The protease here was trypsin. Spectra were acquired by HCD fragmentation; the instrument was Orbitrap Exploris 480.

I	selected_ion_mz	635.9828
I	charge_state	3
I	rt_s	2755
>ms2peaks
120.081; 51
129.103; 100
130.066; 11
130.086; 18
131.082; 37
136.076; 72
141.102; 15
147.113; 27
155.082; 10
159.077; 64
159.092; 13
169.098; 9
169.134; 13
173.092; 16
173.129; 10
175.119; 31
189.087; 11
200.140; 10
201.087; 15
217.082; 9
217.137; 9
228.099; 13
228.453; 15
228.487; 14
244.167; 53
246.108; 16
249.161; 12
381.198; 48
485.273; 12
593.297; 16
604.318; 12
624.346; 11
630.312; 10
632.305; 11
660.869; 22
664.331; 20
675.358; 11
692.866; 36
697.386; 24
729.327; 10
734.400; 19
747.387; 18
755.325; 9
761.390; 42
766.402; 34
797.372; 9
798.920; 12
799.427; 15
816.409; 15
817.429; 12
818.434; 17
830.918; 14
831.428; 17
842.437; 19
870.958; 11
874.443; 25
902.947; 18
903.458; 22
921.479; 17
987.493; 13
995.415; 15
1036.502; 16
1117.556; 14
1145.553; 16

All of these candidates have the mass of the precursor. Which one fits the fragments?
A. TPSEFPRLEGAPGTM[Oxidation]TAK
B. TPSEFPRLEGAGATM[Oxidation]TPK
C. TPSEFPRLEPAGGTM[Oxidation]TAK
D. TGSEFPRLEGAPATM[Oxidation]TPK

The answer is D. Count of matched b and y ions: 3 for A, 5 for B, 2 for C and 14 for D.

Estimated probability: 99%
Ion assignments: 120.08 -> imm F, 129.10 -> y1-H2O, 130.09 -> y1-NH3, 131.08 -> a2, 141.10 -> int AP-CO, 147.11 -> y1, 155.08 -> int AT-H2O, 159.08 -> b2, 169.10 -> int AP, 173.09 -> int AT, 189.09 -> int SE-CO, 217.08 -> int SE, 228.10 -> b3-H2O, 244.17 -> y2, 246.11 -> b3, 381.20 -> y7(2+), 593.30 -> y5, 624.35 -> int PRLEGA, 630.31 -> precursor-NH3(3+), 660.87 -> y13-CH4SO(2+), 664.33 -> y6, 692.87 -> y13(2+), 697.39 -> y7-CH4SO, 734.40 -> y14-CH4SO(2+), 761.39 -> y7, 766.40 -> y14(2+), 798.92 -> y15-CH4SO(2+), 799.43 -> y15-CH4SO(2+) iso1, 830.92 -> y15(2+), 842.44 -> y16-CH4SO(2+), 874.44 -> y16(2+), 902.95 -> y17(2+), 1145.55 -> b11